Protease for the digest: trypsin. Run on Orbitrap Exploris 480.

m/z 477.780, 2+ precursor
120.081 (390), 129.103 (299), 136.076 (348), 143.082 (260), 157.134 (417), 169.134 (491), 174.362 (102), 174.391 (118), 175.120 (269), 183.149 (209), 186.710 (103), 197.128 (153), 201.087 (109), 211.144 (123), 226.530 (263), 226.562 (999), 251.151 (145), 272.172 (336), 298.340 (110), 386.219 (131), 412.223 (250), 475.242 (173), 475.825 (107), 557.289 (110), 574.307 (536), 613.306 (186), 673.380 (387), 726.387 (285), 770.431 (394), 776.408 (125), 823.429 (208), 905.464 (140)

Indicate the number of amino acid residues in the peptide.
Residues: 8.

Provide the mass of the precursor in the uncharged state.
The m/z less the proton mass (1.00728), all multiplied by 2, is 953.545 Da.

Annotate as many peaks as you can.
175.120: y1, 574.307: y4, 673.380: y5, 770.431: y6, 557.289: y4-NH3, 157.134: a2

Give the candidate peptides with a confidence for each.
AIPVWNVR (confidence 98%)

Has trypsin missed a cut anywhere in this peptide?
Zero missed sites.

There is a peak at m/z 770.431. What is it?
m/z 770.431, ion y6, the last 6 residues (PVWNVR), charge 1+.

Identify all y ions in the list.
y1, y4, y5 and y6.